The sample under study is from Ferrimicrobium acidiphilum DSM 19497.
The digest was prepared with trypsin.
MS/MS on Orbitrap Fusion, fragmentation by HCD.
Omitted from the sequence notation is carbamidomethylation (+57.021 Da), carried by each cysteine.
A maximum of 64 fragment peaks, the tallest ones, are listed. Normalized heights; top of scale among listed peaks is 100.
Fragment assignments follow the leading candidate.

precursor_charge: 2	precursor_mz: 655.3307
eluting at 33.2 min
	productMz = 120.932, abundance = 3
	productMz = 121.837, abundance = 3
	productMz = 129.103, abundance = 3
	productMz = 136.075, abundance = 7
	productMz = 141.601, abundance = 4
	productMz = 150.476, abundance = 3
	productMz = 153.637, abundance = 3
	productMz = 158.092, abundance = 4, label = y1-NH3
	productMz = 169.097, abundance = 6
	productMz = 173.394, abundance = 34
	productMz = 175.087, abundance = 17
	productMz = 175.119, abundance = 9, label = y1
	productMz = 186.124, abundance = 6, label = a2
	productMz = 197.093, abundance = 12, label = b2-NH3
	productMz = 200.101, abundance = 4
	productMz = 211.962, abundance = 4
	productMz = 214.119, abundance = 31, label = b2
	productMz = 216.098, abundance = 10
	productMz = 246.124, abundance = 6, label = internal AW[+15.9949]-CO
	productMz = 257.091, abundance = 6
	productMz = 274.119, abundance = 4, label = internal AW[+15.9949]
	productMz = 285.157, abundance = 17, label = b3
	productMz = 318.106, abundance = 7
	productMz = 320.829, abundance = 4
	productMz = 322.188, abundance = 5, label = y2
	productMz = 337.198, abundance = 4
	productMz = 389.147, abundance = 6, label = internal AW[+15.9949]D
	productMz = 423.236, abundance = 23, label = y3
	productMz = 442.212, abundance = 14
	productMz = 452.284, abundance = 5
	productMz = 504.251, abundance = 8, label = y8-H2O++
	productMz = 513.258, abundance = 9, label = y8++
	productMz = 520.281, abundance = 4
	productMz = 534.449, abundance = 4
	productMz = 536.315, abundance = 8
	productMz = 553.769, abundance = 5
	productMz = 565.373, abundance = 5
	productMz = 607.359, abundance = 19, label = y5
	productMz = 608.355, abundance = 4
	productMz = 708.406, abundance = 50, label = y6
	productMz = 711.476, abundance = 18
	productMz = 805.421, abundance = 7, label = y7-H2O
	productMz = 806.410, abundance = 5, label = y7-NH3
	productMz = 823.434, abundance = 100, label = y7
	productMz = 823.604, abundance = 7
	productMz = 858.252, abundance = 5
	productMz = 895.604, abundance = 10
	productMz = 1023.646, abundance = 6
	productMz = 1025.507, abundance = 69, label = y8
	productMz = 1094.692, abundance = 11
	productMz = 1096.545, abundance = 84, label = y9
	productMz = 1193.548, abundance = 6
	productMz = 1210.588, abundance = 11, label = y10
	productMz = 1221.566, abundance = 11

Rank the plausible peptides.
VNAW[+15.9949]DTALTFR
Estimated confidence: strong, 90%